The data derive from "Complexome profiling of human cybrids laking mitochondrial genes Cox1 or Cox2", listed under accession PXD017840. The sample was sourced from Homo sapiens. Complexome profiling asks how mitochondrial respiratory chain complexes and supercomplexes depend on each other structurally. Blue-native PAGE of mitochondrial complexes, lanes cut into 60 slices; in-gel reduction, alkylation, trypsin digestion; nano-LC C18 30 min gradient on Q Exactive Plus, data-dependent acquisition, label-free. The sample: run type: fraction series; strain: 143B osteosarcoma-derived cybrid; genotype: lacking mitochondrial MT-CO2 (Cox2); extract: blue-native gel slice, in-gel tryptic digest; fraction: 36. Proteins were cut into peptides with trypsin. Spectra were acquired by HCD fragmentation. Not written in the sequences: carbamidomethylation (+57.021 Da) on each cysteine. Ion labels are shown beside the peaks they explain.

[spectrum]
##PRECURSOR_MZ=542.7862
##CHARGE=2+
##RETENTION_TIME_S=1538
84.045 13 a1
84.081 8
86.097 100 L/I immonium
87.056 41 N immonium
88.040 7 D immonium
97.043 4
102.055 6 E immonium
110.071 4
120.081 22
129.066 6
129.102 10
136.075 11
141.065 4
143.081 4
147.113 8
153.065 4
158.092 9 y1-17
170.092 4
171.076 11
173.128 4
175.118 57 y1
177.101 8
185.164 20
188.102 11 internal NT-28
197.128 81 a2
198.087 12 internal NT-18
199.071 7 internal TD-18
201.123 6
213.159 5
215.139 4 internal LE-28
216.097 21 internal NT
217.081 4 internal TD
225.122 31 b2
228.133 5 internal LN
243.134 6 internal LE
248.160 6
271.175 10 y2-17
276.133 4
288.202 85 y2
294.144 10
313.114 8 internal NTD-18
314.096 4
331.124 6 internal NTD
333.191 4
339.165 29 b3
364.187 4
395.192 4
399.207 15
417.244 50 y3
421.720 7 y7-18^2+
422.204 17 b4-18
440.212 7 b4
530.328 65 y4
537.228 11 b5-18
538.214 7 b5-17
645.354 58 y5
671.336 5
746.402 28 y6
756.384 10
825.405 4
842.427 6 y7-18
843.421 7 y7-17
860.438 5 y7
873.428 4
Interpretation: (-17.03)-QLNTDLELR (99%)
Modified residues: cyclisation to pyroglutamate on the N-terminus | Calculated mass: 1083.5560 Da | Precursor mass error: +1.7 ppm | Share of listed intensity explained: 79% | Bond coverage: 7 of 8 | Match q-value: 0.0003 | Protein's organism: Homo sapiens | Precursor neutral mass: 1083.558 Da | Stretches of unproven order: Q1-L2